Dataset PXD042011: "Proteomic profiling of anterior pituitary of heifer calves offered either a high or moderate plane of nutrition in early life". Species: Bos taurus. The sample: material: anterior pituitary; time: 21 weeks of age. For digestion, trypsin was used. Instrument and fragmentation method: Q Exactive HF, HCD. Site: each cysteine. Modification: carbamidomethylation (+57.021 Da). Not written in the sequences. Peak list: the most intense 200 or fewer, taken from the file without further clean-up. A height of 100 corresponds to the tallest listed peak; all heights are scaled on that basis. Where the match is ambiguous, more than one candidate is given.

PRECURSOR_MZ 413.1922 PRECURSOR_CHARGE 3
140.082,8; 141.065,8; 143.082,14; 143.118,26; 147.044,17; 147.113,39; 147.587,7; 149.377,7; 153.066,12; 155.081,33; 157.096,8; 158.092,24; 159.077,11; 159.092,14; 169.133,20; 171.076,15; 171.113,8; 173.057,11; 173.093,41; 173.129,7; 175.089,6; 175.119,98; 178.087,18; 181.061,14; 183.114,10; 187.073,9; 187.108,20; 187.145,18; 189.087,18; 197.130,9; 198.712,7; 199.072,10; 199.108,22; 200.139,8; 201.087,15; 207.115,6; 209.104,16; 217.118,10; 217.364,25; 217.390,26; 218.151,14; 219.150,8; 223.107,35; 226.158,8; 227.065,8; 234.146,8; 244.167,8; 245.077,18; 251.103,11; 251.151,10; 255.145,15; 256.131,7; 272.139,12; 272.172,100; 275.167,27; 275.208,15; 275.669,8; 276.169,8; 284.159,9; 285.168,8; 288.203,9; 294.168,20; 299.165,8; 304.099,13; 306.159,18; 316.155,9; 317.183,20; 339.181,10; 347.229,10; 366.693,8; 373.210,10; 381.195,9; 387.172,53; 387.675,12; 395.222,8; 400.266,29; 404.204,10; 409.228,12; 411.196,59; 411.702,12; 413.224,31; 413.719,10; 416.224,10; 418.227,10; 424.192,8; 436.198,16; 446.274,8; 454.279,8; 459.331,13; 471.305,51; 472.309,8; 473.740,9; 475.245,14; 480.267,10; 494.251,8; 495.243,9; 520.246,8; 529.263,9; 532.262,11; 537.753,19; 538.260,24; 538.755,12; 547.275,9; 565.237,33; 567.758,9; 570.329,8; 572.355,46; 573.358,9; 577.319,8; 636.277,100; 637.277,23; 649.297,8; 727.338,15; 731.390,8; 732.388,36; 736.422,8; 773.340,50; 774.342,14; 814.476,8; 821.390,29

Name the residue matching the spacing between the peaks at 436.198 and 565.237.
The separation is 129.039, consistent with glutamate (E) at residue mass 129.043.

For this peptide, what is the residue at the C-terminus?
Arginine [R].

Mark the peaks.
y1-NH3 (158.09), y1 (175.12), a2 (223.11), b2 (251.10), y6^2+ (387.17), y6^2+ isotope (387.68), y3 (436.20), y9^2+ (537.75), y9^2+ isotope (538.26), y4 (565.24), y5 (636.28), y5 isotope (637.28), y6 (773.34), y6 isotope (774.34)

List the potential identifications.
YSTLHAECTR
Probability correct: 99%

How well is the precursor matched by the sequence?
Taking 413.1925 as the calculated m/z, the error equals -0.8 ppm.

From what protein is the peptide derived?
Microtubule actin crosslinking factor 1 (MACF1, A0AAA9T0L5), residues 3977 to 3986.